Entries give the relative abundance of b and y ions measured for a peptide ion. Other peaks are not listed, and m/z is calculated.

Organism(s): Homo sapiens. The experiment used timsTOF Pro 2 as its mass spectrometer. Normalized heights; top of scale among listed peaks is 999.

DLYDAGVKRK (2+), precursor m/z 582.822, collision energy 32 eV
229.118 592 b2
392.182 506 b3
431.309 361 y3
507.209 263 b4
530.377 447 y4
578.246 710 b5
587.399 999 y5
635.267 283 b6
658.436 644 y6
773.463 348 y7
936.526 572 y8
1018.532 322 b9

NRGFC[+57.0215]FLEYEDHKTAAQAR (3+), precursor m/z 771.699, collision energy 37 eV
441.749 717 y8^2+
499.262 550 y9^2+
563.784 796 y10^2+
617.337 630 y6
745.432 391 y7
766.379 739 y13^2+
848.880 999 b13^2+
882.490 398 y8
970.441 492 b16^2+
997.517 579 y9
1024.467 500 b8
1126.560 304 y10
1289.623 101 y11
1316.573 275 b10
1418.666 268 y12
1431.600 427 b11

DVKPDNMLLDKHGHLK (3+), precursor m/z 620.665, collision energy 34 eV
343.198 624 b3
474.275 999 y8^2+
555.277 366 b5
591.336 558 y5
653.358 649 y11^2+
669.320 866 b6
719.431 491 y6
732.369 708 b13^2+
759.398 716 y13^2+
800.361 450 b7
823.446 924 y14^2+
834.458 466 y7
857.441 233 b15^2+
913.445 75 b8
947.542 475 y8
1026.529 316 b9
1060.626 350 y9
1141.556 283 b10
1191.667 782 y10
1269.651 408 b11

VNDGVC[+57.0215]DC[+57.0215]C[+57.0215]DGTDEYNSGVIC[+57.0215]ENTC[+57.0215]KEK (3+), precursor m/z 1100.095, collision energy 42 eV
386.167 743 b4
485.235 414 b5
534.726 624 y8^2+
645.266 592 b6
665.329 526 y5
712.829 999 y12^2+
760.293 605 b7
769.851 717 y13^2+
779.372 493 y6
851.382 381 y14^2+
1109.965 493 y19^2+
1327.509 703 y22^2+
1407.524 631 y23^2+
1457.059 401 y24^2+

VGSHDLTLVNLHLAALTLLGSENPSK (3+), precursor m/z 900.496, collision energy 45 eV
331.198 591 y3
412.219 408 b8^2+
445.241 513 y4
496.215 634 b5
523.280 747 y10^2+
609.299 348 b6
643.846 625 b12^2+
661.315 495 y6
700.388 999 b13^2+
710.347 391 b7
718.337 660 y7
735.907 495 b14^2+
771.425 912 b15^2+
775.930 834 y15^2+
823.431 599 b8
827.967 487 b16^2+
831.421 295 y8
878.491 643 b17^2+
922.499 174 b9
944.505 452 y9
991.575 487 b19^2+
1036.542 808 b10
1045.552 599 y10
1046.094 573 y20^2+
1149.626 96 b11
1160.150 652 y22^2+
1229.674 460 y12
1300.706 200 y25^2+
1300.711 391 y13
1413.795 452 y14

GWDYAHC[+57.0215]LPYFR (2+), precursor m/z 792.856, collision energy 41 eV
359.135 288 b3
522.198 778 b4
582.303 634 y4
593.235 826 b5
695.388 596 y5
730.294 509 b6
855.418 192 y6
890.325 605 b7
992.477 999 y7
1003.409 442 b8
1063.514 547 y8
1226.578 663 y9
1341.604 211 y10

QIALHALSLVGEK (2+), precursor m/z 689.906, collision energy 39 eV
242.150 321 b2
313.187 403 b3
333.177 467 y3
426.271 432 b4
432.245 53 y4
545.329 245 y5
563.330 310 b5
632.361 538 y6
634.367 280 b6
745.445 456 y7
747.451 327 b7
816.483 742 y8
834.483 275 b8
947.567 257 b9
953.541 999 y9
1046.636 152 b10
1066.625 321 y10
1103.657 53 b11
1137.663 280 y11
1250.747 263 y12

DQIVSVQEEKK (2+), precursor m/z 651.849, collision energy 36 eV
244.093 752 b2
357.177 582 b3
456.245 291 b4
533.293 455 y4
760.420 145 y6
847.452 999 y7
946.520 461 y8
1059.604 708 y9

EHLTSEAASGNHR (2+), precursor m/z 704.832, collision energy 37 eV
267.109 492 b2
380.193 348 b3
481.241 424 b4
483.242 575 y4
568.273 409 b5
570.274 500 y5
641.311 810 y6
697.315 999 b6
712.349 409 y7
768.352 613 b7
839.389 734 b8
841.391 802 y8
928.423 356 y9
1029.471 424 y10
1142.555 204 y11
1234.545 711 b12

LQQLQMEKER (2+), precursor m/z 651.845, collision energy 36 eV
242.150 245 b2
304.162 223 y2
370.208 241 b3
432.257 245 y3
483.293 230 b4
561.299 263 y4
611.351 187 b5
692.340 340 y5
742.392 216 b6
820.398 999 y6
933.482 296 y7
1061.541 531 y8
1128.572 190 b9
1189.599 132 y9

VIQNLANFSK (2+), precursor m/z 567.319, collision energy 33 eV
566.293 812 y5
568.345 635 b5
679.377 603 y6
753.425 666 b7
793.420 999 y7
900.494 656 b8
921.479 812 y8
1034.563 302 y9

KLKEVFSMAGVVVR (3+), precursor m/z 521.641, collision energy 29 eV
274.187 563 y2
300.695 394 y6^2+
370.281 453 b3
373.256 339 y3
416.750 381 b7^2+
472.324 284 y4
517.789 284 b9^2+
529.346 999 y5
546.299 309 b10^2+
598.392 140 b5
600.383 390 y6
645.368 161 b12^2+
731.423 203 y7
745.461 279 b6
818.455 300 y8
832.493 47 b7
963.533 267 b8
965.524 271 y9
1289.729 233 b12

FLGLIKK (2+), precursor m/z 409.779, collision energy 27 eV
275.208 913 y2
388.292 436 y3
501.376 344 y4
558.397 999 y5
671.481 293 y6

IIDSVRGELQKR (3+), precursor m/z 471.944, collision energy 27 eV
429.234 157 b4
431.272 107 y3
443.764 107 y7^2+
536.815 289 y9^2+
544.357 28 y4
594.328 999 y10^2+
650.870 382 y11^2+
730.421 81 y6
1111.611 128 b10